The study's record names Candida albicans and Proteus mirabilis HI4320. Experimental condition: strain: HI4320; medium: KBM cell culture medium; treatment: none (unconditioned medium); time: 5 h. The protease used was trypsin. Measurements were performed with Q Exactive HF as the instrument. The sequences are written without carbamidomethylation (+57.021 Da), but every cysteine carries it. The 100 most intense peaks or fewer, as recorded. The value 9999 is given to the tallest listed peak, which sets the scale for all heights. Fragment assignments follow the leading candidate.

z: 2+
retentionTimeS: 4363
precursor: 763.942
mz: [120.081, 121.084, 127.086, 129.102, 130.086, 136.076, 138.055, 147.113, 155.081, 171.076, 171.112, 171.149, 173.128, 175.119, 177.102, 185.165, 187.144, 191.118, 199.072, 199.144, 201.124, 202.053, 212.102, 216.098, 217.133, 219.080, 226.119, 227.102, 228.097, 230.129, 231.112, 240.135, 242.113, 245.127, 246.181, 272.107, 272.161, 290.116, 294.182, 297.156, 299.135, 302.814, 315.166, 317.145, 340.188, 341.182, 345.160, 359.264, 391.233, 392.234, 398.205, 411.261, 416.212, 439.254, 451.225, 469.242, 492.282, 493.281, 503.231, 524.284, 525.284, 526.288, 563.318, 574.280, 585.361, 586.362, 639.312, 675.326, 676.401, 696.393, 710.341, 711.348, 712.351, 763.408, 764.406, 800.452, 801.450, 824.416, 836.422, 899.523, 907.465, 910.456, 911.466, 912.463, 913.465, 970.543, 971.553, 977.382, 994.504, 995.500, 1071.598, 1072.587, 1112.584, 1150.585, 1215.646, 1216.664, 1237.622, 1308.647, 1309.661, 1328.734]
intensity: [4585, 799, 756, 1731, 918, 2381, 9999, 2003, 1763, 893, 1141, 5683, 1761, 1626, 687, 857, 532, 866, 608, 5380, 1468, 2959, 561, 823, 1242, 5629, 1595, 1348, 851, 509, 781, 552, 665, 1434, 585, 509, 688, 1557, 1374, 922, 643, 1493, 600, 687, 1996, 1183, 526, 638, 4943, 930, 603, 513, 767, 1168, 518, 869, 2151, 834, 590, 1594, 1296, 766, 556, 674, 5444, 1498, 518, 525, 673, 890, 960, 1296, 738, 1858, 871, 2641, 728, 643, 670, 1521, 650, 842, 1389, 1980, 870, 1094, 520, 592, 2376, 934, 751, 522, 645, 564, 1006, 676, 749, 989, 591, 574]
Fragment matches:
y1+	147.113
y2+	246.181
y3+	359.264
y5+	585.361
y7+	800.452
y8+	899.523
y9+	970.543
y10+	1071.598
y12+	1215.646
y13+	1328.734
b2+	199.144
y1-H2O+	129.102
y1-NH3+	130.086
y6-NH3+	696.393
a2+	171.149
internal-TAV	272.161
internal-VSQ-H2O	297.156
internal-VSQ	315.166
internal-GSTA	317.145
internal-PEL	340.188
internal-PELV	439.254
y5+ isotope	586.362
y7+ isotope	801.450
y9+ isotope	971.553
Possible identities: {"VVIGSTAVSQPELVK": "99%"}
Modified residues: none
Molecular formula: C68H119N17O22
Calculated monoisotopic mass: 1525.8716 Da
Backbone bonds with an ion: 10 of 14
Observed mass: 1525.869 Da
Looks chimeric with: AM[Oxidation]ASGVSACLATPFK (2+), giving b2+ 219.080, b3+ 290.116, y2+ 294.182, y3+ 391.233, y4+ 492.282, y5+ 563.318, y6+ 676.401, y8+ 907.465, y9+ 994.504, y11+ 1150.585, y12+ 1237.622